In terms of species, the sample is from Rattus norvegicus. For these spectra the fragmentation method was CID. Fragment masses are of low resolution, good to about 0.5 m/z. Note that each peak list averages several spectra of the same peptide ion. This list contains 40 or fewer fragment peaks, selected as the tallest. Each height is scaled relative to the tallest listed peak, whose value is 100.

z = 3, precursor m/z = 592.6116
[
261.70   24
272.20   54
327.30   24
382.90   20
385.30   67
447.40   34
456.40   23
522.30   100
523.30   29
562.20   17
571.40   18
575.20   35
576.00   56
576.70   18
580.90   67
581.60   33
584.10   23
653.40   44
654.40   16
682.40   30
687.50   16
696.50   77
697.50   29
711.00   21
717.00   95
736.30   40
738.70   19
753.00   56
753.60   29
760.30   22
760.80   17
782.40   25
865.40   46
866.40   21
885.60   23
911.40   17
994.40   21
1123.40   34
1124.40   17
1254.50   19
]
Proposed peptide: MRETAFEEEMHLPR
Confidence: 0.99
Modified residues: none | Backbone bonds with an ion: 7 of 13 | Order not shown by the fragments: M1-F6, P13-R14
Interpreted peaks: 261.70 = y4²⁺ | 272.20 = y2 | 327.30 = y5²⁺ | 385.30 = y3 | 456.40 = y7²⁺ | 522.30 = y4 | 523.30 = y4 isotope | 562.20 = b9²⁺ | 653.40 = y5 | 654.40 = y5 isotope | 687.50 = b11-H2O²⁺ | 696.50 = b11²⁺ | 736.30 = b6 | 753.00 = b12²⁺ | 782.40 = y6 | 865.40 = b7 | 866.40 = b7 isotope | 911.40 = y7 | 994.40 = b8 | 1123.40 = b9 | 1124.40 = b9 isotope | 1254.50 = b10